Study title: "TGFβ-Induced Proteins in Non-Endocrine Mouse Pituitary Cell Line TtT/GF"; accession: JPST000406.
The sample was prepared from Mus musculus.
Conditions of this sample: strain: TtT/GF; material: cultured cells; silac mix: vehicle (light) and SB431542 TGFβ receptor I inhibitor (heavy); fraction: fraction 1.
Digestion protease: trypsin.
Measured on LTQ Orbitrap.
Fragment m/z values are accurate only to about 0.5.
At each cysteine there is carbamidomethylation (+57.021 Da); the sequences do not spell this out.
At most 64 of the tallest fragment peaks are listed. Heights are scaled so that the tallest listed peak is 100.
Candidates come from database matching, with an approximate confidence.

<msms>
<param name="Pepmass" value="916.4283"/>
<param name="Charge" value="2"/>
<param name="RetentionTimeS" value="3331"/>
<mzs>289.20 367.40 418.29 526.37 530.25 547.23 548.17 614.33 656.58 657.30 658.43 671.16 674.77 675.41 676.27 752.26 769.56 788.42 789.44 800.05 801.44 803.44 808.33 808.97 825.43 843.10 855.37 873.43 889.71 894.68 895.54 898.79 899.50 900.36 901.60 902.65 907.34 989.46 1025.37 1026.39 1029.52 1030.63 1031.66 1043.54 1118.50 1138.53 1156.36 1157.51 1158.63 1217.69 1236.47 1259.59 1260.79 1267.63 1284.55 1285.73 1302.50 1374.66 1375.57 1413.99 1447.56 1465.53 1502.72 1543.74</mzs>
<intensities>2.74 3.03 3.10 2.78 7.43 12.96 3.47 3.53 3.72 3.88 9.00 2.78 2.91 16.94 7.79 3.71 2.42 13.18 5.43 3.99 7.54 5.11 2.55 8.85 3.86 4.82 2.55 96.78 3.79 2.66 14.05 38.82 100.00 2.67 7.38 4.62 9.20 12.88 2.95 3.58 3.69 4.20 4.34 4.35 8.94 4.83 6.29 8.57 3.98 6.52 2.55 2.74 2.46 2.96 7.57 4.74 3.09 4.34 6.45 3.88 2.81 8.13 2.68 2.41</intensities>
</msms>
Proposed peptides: {"TEAAEIVEGEDSAYSVR[+6.0201]": "65%"}
Observed mass: 1830.842 Da
What each peak is: y9 = 989.46 | parent-18(2+) = 907.34 | y10 = 1118.50 | b14 = 1465.53 | b13-18 = 1284.55 | y15(2+) = 801.44 | y4 = 530.25 | y11 = 1217.69 | y7 = 803.44 | b13-18+i = 1285.73 | b8-18 = 825.43 | b10 = 1029.52 | b13 = 1302.50 | b14-18 = 1447.56